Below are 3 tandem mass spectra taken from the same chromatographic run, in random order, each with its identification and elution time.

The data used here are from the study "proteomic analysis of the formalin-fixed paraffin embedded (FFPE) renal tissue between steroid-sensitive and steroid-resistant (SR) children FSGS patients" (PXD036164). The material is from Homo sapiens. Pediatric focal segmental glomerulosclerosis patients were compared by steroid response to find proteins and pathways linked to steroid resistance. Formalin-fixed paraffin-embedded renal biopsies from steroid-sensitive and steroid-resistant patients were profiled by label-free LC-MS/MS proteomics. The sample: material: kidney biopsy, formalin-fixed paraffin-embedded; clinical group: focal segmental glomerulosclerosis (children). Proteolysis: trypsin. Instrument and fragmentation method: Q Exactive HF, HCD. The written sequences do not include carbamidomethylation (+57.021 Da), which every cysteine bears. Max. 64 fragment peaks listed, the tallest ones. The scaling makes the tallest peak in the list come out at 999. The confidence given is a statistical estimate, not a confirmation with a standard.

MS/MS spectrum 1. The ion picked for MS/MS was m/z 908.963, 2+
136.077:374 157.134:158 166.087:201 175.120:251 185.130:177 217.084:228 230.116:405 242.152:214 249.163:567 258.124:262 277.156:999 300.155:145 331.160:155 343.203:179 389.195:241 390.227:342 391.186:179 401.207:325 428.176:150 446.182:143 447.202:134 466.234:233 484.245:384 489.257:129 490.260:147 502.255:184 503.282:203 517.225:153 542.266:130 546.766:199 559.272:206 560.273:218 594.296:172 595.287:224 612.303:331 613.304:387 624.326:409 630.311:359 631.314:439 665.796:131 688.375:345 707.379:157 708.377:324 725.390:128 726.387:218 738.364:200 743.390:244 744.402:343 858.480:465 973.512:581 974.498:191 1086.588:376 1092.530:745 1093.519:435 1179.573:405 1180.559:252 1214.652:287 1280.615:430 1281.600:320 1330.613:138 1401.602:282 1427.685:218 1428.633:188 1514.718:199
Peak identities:
624.326: y5
738.364: y6 +N
1092.530: y9 +PQE
546.766: y9++
1179.573: y10 +S
1280.615: y11 +T
1427.685: y12 +F
277.156: b2 +YL
725.390: b6
707.379: b6-H2O
249.163: a2
136.077: Imm-Y
Sequence: YLLFTSPQENPWGHK (very high)
RT: 43.4 min

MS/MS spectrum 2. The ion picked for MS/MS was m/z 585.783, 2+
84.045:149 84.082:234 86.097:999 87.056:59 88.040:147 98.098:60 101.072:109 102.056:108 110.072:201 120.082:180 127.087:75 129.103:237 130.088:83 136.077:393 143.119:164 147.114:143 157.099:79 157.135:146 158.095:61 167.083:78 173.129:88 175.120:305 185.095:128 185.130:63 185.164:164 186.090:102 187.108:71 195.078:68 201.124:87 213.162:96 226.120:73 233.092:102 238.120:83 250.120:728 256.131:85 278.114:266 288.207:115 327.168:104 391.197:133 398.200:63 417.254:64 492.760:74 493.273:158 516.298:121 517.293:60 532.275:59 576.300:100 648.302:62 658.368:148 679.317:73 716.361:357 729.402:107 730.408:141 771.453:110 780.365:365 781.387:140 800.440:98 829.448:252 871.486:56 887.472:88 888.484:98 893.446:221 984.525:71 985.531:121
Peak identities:
175.120: y1 +R
288.207: y2 +L
417.254: y3 +E
532.275: y4 +D
679.317: y5 +M[+15.9949]
780.365: y6 +T
893.446: y7 +I
278.114: b2 +NY
391.197: b3 +I
158.095: y1-NH3
716.361: y6-CH4SO
829.448: y7-CH4SO
87.056: a1
250.120: a2
84.045: Imm-E-H2O
86.097: Imm-L/I
88.040: Imm-D
102.056: Imm-E
136.077: Imm-Y
Sequence: NYITM[+15.9949]DELR (very high)
RT: 20.0 min

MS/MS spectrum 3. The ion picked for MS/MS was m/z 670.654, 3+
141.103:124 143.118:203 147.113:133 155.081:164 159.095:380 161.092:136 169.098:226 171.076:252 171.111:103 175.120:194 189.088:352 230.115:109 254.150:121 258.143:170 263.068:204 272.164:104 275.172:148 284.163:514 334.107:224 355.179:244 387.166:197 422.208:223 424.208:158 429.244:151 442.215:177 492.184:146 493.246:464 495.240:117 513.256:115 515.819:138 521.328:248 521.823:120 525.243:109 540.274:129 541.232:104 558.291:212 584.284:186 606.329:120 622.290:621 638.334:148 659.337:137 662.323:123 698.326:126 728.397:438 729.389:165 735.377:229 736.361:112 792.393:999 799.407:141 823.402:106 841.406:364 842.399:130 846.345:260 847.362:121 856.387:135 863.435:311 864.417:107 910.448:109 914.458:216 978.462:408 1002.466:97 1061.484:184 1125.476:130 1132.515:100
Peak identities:
147.113: y1 +K
275.172: y2 +Q
422.208: y3 +M[+15.9949]
493.246: y4 +A
622.290: y5 +E
735.377: y6 +L
792.393: y7 +G
863.435: y8 +A
978.462: y9 +D
189.088: b2 +TS
258.143: y2-NH3
558.291: y5-CH4SO
728.397: y7-CH4SO
914.458: y9-CH4SO
171.076: b2-H2O
284.163: b3-H2O
638.334: b6-H2O
161.092: a2
141.103: int PA-CO
169.098: int PA
230.115: int SAA
334.107: int AM[+15.9949]D
355.179: int PAW
584.284: int PAWSAA
159.095: Imm-W
Sequence: TSLPAWSAAM[+15.9949]DAGLEAM[+15.9949]QK (very high)
RT: 36.7 min